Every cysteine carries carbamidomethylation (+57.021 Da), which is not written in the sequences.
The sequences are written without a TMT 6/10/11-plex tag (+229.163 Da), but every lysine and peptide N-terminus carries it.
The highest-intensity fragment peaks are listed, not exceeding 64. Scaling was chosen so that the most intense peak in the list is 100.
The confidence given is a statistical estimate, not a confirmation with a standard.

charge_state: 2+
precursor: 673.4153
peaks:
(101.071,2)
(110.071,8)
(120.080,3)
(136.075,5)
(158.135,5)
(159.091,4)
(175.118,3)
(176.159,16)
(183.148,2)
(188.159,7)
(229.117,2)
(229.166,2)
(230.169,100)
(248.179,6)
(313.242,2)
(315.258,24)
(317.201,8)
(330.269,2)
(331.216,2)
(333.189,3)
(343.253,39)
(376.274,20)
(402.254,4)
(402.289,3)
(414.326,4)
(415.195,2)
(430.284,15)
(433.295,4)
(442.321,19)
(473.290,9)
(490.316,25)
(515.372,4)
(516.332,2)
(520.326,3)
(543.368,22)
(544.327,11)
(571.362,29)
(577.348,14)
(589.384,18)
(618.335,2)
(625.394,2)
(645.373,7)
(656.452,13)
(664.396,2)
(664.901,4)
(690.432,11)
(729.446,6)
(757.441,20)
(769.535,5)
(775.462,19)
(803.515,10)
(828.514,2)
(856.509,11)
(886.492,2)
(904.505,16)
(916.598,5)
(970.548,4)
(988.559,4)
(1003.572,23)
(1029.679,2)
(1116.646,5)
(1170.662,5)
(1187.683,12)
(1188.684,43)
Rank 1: IVEWVNK
Match confidence: 99%
Elemental formula: C58[13C]8H106N12[15N]2O15
Monoisotopic mass: 1344.8171 Da
Backbone bonds with an ion: 6 of 6
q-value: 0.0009
Protein match: Uncharacterized protein (NEMVEDRAFT_v1g167354, A7S7E1)
Position in protein: 539-545
Measured neutral mass: 1344.816 Da
Order not shown by the fragments: none
What each peak is: 230.17 [intact tag]; 343.25 [b1]; 571.36 [b3]; 490.32 [y2]; 315.26 [a1]; 1003.57 [y6]; 543.37 [a3]; 376.27 [y1]; 757.44 [b4]; 442.32 [b2]; 775.46 [y4]; 589.38 [y3]; 904.51 [y5]; 856.51 [b5]; 473.29 [y2-NH3]; 729.45 [a4]; 664.90 [prec-NH3^2+]; 970.55 [b6]; 414.33 [a2]; 159.09 [Imm-W]; 828.51 [a5]; 886.49 [y5-H2O]; 415.20 [int VEW]; 229.12 [int VE]

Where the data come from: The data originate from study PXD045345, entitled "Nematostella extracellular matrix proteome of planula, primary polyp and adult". Organism(s): Nematostella vectensis. Conditions of this sample: material: decellularized mesoglea (extracellular matrix). Protein digestion was performed with trypsin. Acquisition instrument: Q Exactive.